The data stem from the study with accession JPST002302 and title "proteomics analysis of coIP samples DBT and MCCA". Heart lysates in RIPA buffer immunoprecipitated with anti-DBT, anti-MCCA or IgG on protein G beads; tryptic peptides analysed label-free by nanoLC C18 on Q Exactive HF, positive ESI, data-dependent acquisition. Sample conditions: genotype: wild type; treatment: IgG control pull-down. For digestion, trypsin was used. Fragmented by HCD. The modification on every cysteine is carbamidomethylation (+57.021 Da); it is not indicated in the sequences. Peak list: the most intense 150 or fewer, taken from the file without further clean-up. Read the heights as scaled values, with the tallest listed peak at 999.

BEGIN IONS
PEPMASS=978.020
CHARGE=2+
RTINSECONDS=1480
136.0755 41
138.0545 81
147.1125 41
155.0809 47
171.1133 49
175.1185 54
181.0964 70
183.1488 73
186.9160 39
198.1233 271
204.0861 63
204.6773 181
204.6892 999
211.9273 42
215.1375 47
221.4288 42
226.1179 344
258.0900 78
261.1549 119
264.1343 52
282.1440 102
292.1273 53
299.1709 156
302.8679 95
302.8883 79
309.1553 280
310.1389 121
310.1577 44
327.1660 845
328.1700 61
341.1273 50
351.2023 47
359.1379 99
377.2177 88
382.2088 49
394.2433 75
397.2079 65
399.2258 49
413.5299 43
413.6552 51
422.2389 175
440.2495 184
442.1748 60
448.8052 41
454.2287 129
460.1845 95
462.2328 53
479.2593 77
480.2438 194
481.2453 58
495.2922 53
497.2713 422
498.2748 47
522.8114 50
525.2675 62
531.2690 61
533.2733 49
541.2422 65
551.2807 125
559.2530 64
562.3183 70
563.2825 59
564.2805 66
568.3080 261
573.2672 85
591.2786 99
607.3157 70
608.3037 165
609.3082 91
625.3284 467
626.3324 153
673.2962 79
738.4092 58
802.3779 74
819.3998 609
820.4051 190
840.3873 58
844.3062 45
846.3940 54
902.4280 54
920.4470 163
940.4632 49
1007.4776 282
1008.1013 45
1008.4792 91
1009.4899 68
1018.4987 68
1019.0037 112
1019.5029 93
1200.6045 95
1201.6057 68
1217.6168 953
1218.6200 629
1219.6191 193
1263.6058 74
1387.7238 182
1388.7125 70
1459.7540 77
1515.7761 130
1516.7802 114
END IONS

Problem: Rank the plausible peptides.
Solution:
  [Delta:H(2)C(2)]-QATLGAGLPISTPCTTVNK (strong)

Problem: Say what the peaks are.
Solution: y1+ = 147.1125, b1+ = 155.0809, int LG = 171.1133, a2+ = 198.1233, int TL = 215.1375, b2+ = 226.1179, int PC = 258.0900, y2+ = 261.1549, a3+ = 299.1709, b3-H2O+ = 309.1553, b3-NH3+ = 310.1389, b3-H2O+ iso1 = 310.1577, b3+ = 327.1660, b3+ iso1 = 328.1700, int TPC-H2O = 341.1273, int TPC = 359.1379, int PIST = 399.2258, b4-H2O+ = 422.2389, b4+ = 440.2495, int TPCT = 460.1845, b5-H2O+ = 479.2593, b5-NH3+ = 480.2438, b5-NH3+ iso1 = 481.2453, b5+ = 497.2713, b5+ iso1 = 498.2748, b6-NH3+ = 551.2807, int PCTTV = 559.2530, y5+ = 562.3183, b6+ = 568.3080, b7-H2O+ = 607.3157, b7-NH3+ = 608.3037, b7-NH3+ iso1 = 609.3082, b7+ = 625.3284, b7+ iso1 = 626.3324, int PCTTVN = 673.2962, b8+ = 738.4092, y7-NH3+ = 802.3779, y7+ = 819.3998, y7+ iso1 = 820.4051, y8+ = 920.4470, y9+ = 1007.4776, y9+ iso1 = 1008.4792, y9+ iso2 = 1009.4899, y11+ = 1217.6168, y11+ iso1 = 1218.6200, y11+ iso2 = 1219.6191, y13+ = 1387.7238, y15+ = 1515.7761, y15+ iso1 = 1516.7802